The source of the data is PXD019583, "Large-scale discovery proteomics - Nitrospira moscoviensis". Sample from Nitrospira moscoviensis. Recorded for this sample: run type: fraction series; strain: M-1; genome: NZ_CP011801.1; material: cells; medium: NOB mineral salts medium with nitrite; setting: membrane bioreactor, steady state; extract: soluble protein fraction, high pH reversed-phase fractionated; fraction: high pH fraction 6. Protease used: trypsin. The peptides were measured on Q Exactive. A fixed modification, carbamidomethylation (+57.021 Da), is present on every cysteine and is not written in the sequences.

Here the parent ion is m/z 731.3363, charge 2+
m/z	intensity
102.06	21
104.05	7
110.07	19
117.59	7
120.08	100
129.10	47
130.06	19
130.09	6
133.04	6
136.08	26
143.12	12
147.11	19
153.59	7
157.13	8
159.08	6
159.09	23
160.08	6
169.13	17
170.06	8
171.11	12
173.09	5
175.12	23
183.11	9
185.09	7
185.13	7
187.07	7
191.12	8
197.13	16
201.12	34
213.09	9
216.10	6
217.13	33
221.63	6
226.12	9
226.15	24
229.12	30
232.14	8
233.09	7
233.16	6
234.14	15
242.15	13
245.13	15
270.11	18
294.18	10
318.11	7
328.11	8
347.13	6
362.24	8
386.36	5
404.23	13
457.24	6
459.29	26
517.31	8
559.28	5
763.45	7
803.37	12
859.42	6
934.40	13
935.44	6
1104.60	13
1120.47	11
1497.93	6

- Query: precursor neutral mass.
  In daltons, 1460.658, from (m/z − 1.00728) × 2.

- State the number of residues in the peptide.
  12 amino acid residues.

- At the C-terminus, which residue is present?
  Lysine, symbol K.

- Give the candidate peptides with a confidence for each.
  #1 IDIGEMMTNYFK (99%)

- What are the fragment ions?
  102.06 = immonium E, 104.05 = immonium M, 120.08 = immonium F, 129.10 = y1-18, 130.09 = y1-17, 136.08 = immonium Y, 147.11 = y1, 201.12 = a2, 229.12 = b2, 294.18 = y2, 457.24 = y3, 803.37 = y6, 934.40 = y7, 1120.47 = y9

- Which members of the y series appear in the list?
  y1, y2, y3, y6, y7 and y9.